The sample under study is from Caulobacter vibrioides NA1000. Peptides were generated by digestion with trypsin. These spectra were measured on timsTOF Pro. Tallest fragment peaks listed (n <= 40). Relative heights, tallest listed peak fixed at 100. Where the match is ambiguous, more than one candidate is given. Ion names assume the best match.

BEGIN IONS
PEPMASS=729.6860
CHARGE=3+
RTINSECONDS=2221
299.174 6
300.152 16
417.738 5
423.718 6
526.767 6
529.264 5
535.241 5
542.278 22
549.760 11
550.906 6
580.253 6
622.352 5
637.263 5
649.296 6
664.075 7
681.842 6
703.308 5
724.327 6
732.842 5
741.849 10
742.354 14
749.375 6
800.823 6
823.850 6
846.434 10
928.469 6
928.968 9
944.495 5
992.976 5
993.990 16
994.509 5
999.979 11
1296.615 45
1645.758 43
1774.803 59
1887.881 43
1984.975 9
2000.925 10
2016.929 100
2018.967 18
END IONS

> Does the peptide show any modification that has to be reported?
No, none to report.

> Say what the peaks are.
[(535.241, "y5"), (749.375, "y7"), (846.434, "y8"), (423.718, "y8^2"), (549.760, "y10^2"), (1296.615, "y12"), (741.849, "y13^2"), (1645.758, "y14"), (1774.803, "y15"), (1887.881, "y16"), (2016.929, "y17"), (300.152, "b3"), (542.278, "b5"), (732.842, "y13-H2O^2"), (649.296, "internal PTHDPT"), (742.354, "y13^2 M+1")]

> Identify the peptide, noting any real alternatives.
AVEIEYWPTHDPTLTDGSR, probability 99%

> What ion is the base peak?
m/z 2016.929 is due to y17, that is, the last 17 residues (EIEYWPTHDPTLTDGSR), charge 1+.

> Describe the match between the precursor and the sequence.
The calculated m/z comes out at 729.6833, for an error of +3.7 ppm.